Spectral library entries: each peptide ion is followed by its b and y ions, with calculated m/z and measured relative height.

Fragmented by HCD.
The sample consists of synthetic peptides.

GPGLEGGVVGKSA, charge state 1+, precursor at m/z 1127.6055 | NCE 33
> m=155.081 i=700 = b2
> m=212.103 i=1500 = b3
> m=305.182 i=1400 = y3
> m=325.187 i=1700 = b4
> m=362.203 i=3301 = y4
> m=454.230 i=4399 = b5
> m=461.272 i=3000 = y5
> m=511.251 i=2200 = b6
> m=560.340 i=1200 = y6
> m=568.273 i=2900 = b7
> m=617.362 i=2200 = y7
> m=667.341 i=10000 = b8
> m=674.383 i=6299 = y8
> m=766.409 i=7998 = b9
> m=803.426 i=2500 = y9
> m=823.431 i=2000 = b10
> m=916.510 i=1000 = y10
> m=951.526 i=5698 = b11
> m=973.531 i=2200 = y11
> m=1038.558 i=5000 = b12
> m=1070.584 i=1200 = y12

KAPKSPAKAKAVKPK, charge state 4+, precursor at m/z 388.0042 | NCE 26
> m=147.113 i=875 = y1
> m=200.139 i=1250 = b2
> m=244.166 i=2625 = y2
> m=256.663 i=1250 = b5^2
> m=271.687 i=875 = y5^2
> m=297.192 i=875 = b3
> m=346.566 i=6752 = y10^3
> m=371.253 i=625 = y7^2
> m=372.261 i=1000 = y3
> m=375.577 i=3752 = y11^3
> m=418.275 i=875 = y12^3
> m=425.287 i=3251 = b4
> m=435.300 i=1375 = y8^2
> m=450.626 i=6252 = y13^3
> m=468.301 i=1500 = b14^3
> m=470.819 i=2500 = y9^2
> m=471.329 i=1751 = y4
> m=474.305 i=6752 = y14^3
> m=519.345 i=10000 = y10^2
> m=542.366 i=1751 = y5
> m=562.861 i=4502 = y11^2
> m=589.374 i=750 = b12^2
> m=626.909 i=1126 = y12^2
> m=741.498 i=750 = y7

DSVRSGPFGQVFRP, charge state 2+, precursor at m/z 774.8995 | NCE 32
> m=116.071 i=600 = y1
> m=203.066 i=200 = b2
> m=272.172 i=200 = y2
> m=419.240 i=200 = y3
> m=458.236 i=400 = b4
> m=516.249 i=200 = b10^2
> m=518.309 i=200 = y4
> m=602.289 i=100 = b6
> m=624.336 i=100 = y11^2
> m=646.367 i=100 = y5
> m=673.870 i=200 = y12^2
> m=703.389 i=500 = y6
> m=717.386 i=10000 = y13^2
> m=846.410 i=200 = b8
> m=903.432 i=200 = b9
> m=947.510 i=400 = y8
> m=1004.531 i=500 = y9
> m=1031.490 i=300 = b10
> m=1091.563 i=900 = y10
> m=1130.559 i=300 = b11

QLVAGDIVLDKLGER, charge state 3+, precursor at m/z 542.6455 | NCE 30
> m=175.119 i=1100 = y1
> m=242.150 i=1300 = b2
> m=301.685 i=600 = y5^2
> m=341.218 i=400 = b3
> m=359.198 i=200 = y6^2
> m=361.183 i=1300 = y3
> m=415.740 i=1000 = y7^2
> m=465.274 i=1200 = y8^2
> m=474.267 i=1500 = y4
> m=521.816 i=1200 = y9^2
> m=579.330 i=800 = y10^2
> m=602.362 i=1500 = y5
> m=607.841 i=6299 = y11^2
> m=643.359 i=10000 = y12^2
> m=692.893 i=4399 = y13^2
> m=717.389 i=2400 = y6
> m=749.435 i=500 = y14^2
> m=830.473 i=3899 = y7
> m=929.541 i=1700 = y8

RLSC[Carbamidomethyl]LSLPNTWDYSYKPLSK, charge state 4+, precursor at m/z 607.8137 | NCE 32
> m=147.113 i=1685 = y1
> m=234.145 i=3474 = y2
> m=259.131 i=211 = b4^2
> m=270.192 i=316 = b2
> m=315.673 i=526 = b5^2
> m=347.229 i=842 = y3
> m=357.224 i=947 = b3
> m=359.189 i=2632 = b6^2
> m=411.740 i=316 = y7^2
> m=444.282 i=6738 = y4
> m=493.271 i=1685 = y8^2
> m=517.255 i=6313 = b4
> m=533.600 i=4211 = y13^3
> m=550.785 i=421 = y9^2
> m=571.294 i=316 = y14^3
> m=572.377 i=1263 = y5
> m=630.339 i=2632 = b5
> m=643.824 i=1368 = y10^2
> m=662.324 i=316 = b16^3
> m=694.348 i=1895 = y11^2
> m=717.371 i=8525 = b6
> m=735.440 i=1263 = y6
> m=751.370 i=2106 = y12^2
> m=799.896 i=10000 = y13^2
> m=822.472 i=2211 = y7
> m=830.455 i=5366 = b7
> m=856.438 i=842 = y14^2
> m=956.496 i=211 = y16^2
> m=985.535 i=2106 = y8
> m=1041.509 i=316 = b17^2
> m=1100.562 i=2421 = y9
> m=1286.642 i=1368 = y10
> m=1387.689 i=947 = y11
> m=1501.732 i=211 = y12

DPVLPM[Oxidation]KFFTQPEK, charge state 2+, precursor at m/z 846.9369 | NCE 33
> m=147.113 i=700 = y1
> m=213.087 i=2000 = b2
> m=276.155 i=300 = y2
> m=312.155 i=10000 = b3
> m=373.208 i=5000 = y3
> m=425.239 i=2400 = b4
> m=501.267 i=300 = y4
> m=512.777 i=100 = y8^2
> m=522.292 i=100 = b5
> m=586.294 i=300 = y9^2
> m=602.314 i=700 = y5
> m=634.821 i=3000 = y10^2
> m=691.363 i=1100 = y11^2
> m=749.383 i=1000 = y6
> m=789.423 i=1300 = y13^2
> m=797.423 i=200 = b7
> m=896.451 i=3101 = y7
> m=1024.546 i=900 = y8
> m=1171.582 i=300 = y9
> m=1268.634 i=3799 = y10
> m=1320.666 i=200 = b11
> m=1381.718 i=400 = y11

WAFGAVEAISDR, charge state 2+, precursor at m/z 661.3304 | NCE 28
> m=175.119 i=1100 = y1
> m=258.124 i=10000 = b2
> m=290.146 i=300 = y2
> m=377.178 i=1899 = y3
> m=395.209 i=100 = y7^2
> m=405.192 i=1500 = b3
> m=462.214 i=600 = b4
> m=490.262 i=1200 = y4
> m=532.772 i=1801 = y10^2
> m=533.251 i=1400 = b5
> m=561.299 i=2600 = y5
> m=632.319 i=600 = b6
> m=690.342 i=4500 = y6
> m=761.362 i=200 = b7
> m=789.410 i=3701 = y7
> m=832.399 i=100 = b8
> m=860.447 i=1700 = y8
> m=917.469 i=5898 = y9
> m=1064.537 i=7402 = y10
> m=1135.574 i=2000 = y11